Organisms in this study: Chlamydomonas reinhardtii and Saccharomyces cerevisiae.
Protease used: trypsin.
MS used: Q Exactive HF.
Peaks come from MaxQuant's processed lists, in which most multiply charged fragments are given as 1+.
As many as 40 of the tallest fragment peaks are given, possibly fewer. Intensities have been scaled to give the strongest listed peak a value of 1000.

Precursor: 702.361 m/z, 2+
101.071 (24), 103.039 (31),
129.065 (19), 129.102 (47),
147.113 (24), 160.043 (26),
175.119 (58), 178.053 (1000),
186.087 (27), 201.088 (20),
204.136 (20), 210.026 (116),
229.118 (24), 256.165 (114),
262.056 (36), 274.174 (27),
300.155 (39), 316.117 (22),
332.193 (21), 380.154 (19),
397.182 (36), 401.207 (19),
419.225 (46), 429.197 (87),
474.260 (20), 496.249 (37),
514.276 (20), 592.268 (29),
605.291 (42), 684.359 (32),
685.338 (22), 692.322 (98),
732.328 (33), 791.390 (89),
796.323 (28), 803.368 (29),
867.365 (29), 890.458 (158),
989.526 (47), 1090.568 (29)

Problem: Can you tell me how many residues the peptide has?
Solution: It contains 15 residues.

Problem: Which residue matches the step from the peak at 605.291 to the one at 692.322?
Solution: The residue mass of serine (S) is 87.032, which matches the gap of 87.031.

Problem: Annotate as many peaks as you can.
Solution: y_1 +K at 147.113, y_2 +G at 204.136, y_4 +GA at 332.193, y_5 +S at 419.225, y_7 +GE at 605.291, y_8 +S at 692.322, y_9 +V at 791.390, y_10 +V at 890.458, y_11 +V at 989.526, y_12 +T at 1090.568, b_2 +AN at 186.087, y_1-H2O at 129.102, b_4-H2O at 397.182, b_5-H2O at 496.249, immonium Q at 101.071

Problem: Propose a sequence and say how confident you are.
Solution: ANQTVVVSGESGAGK
Chance of being right: 99%
Runners-up: nothing close

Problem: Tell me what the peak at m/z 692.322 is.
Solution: The ion y_8 accounts for m/z 692.322: the last 8 residues (SGESGAGK), charge 1+.